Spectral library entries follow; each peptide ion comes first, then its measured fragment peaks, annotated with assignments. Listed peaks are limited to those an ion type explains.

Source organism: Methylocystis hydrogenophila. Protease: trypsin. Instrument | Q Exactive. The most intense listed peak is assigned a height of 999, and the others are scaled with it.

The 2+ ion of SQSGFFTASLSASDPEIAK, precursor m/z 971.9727
[147.113,44] [y1+]
[199.072,35] [b2-NH3+]
[216.098,258] [b2+]
[218.150,110] [y2+]
[227.102,62] [int. PE]
[292.129,155] [int. SGF]
[303.130,77] [b3+]
[331.234,75] [y3+]
[340.187,63] [int. PEI]
[342.140,92] [b4-H2O+]
[360.152,50] [b4+]
[396.191,30] [int. FFT]
[411.225,47] [int. PEIA]
[439.195,39] [int. SGFF]
[479.226,100] [a5+]
[489.209,107] [b5-H2O+]
[507.220,107] [b5+]
[557.330,999] [y5+]
[626.293,47] [a6+]
[636.277,72] [b6-H2O+]
[654.284,55] [b6+]
[672.360,90] [y6+]
[737.320,39] [b7-H2O+]
[755.331,40] [b7+]
[759.388,150] [y7+]
[808.363,53] [b8-H2O+]
[826.373,34] [b8+]
[830.425,178] [y8+]
[917.457,461] [y9+]
[1030.542,190] [y10+]
[1117.574,461] [y11+]
[1188.611,362] [y12+]
[1271.642,30] [y13-H2O+]
[1289.659,404] [y13+]
[1436.728,322] [y14+]
[1583.801,45] [y15+]
[1640.826,64] [y16+]
[1727.852,96] [y17+]
Match probability: 0.99

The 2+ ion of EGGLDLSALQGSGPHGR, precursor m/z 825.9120
[175.119,126] [y1+]
[201.125,60] [int. LS]
[228.134,249] [int. GGL]
[232.141,263] [y2+]
[244.093,183] [b3+]
[286.142,93] [int. GLD]
[299.172,158] [int. LQG]
[329.182,119] [a4+]
[339.168,153] [b4-H2O+]
[343.162,120] [int. GGLD]
[357.178,58] [b4+]
[454.193,457] [b5-H2O+]
[466.251,116] [y4+]
[472.204,202] [b5+]
[523.275,216] [y5+]
[557.294,88] [a6+]
[567.279,127] [b6-H2O+]
[585.287,109] [b6+]
[590.315,98] [y12++]
[610.306,127] [y6+]
[647.827,88] [y13++]
[654.315,78] [b7-H2O+]
[667.327,640] [y7+]
[725.346,87] [b8-H2O+]
[743.356,126] [b8+]
[778.359,88] [y8-NH3+]
[795.386,638] [y8+]
[816.914,434] [parent-H2O++]
[838.432,60] [b9-H2O+]
[908.470,554] [y9+]
[979.508,525] [y10+]
[1066.539,999] [y11+]
[1179.627,314] [y12+]
[1294.652,296] [y13+]
Match probability: 0.99

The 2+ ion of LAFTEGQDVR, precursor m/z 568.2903
[84.045,41] [immonium E-H2O]
[86.097,999] [immonium L/I]
[102.055,90] [immonium E]
[120.081,948] [immonium F]
[157.134,400] [a2+]
[175.119,179] [y1+]
[185.128,427] [b2+]
[191.118,107] [int. AF-CO]
[219.113,57] [int. AF]
[221.129,170] [int. FT-CO]
[249.123,126] [int. FT]
[274.187,474] [y2+]
[332.197,59] [b3+]
[389.218,47] [y3+]
[467.224,76] [y8-H2O++]
[476.228,43] [y8++]
[502.744,63] [y9-H2O++]
[517.273,39] [y4+]
[574.294,394] [y5+]
[703.337,453] [y6+]
[804.385,545] [y7+]
[933.448,44] [y8-H2O+]
[951.452,437] [y8+]
[1022.488,185] [y9+]
Match probability: 0.99

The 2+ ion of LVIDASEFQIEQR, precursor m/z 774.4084
[120.081,151] [immonium F]
[175.119,248] [y1+]
[185.165,999] [a2+]
[201.123,87] [int. ID-CO]
[213.160,931] [b2+]
[229.118,237] [int. ID]
[242.150,146] [int. QI]
[300.155,211] [int. IDA]
[303.177,238] [y2+]
[399.223,93] [int. VIDA]
[432.220,223] [y3+]
[441.271,85] [b4+]
[545.307,176] [y4+]
[673.363,230] [y5+]
[709.354,71] [y12-NH3++]
[820.430,475] [y6+]
[949.472,297] [y7+]
[1018.494,77] [y8-H2O+]
[1036.505,678] [y8+]
[1107.543,541] [y9+]
[1222.570,932] [y10+]
[1335.655,625] [y11+]
Match probability: 0.99

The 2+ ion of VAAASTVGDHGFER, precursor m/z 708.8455
[115.087,55] [int. AA-CO]
[143.081,107] [int. AA]
[143.118,313] [a2+]
[171.113,803] [b2+]
[175.119,272] [y1+]
[214.118,100] [int. AAA]
[230.114,59] [int. AAS]
[242.150,873] [b3+]
[285.192,180] [a4+]
[304.163,61] [y2+]
[313.188,275] [b4+]
[382.211,59] [b5-H2O+]
[458.719,97] [y8++]
[483.258,185] [b6-H2O+]
[501.268,58] [b6+]
[508.252,199] [y4+]
[509.242,177] [y9++]
[552.758,369] [y10++]
[579.274,82] [y11-H2O++]
[588.275,329] [y11++]
[614.789,92] [y12-H2O++]
[623.795,593] [y12++]
[645.311,715] [y5+]
[650.308,77] [y13-H2O++]
[659.312,420] [y13++]
[699.842,138] [parent-H2O++]
[760.337,143] [y6+]
[817.357,999] [y7+]
[916.427,492] [y8+]
[1017.476,463] [y9+]
[1086.506,68] [y10-H2O+]
[1104.507,809] [y10+]
[1175.542,332] [y11+]
[1246.584,276] [y12+]
Match probability: 0.99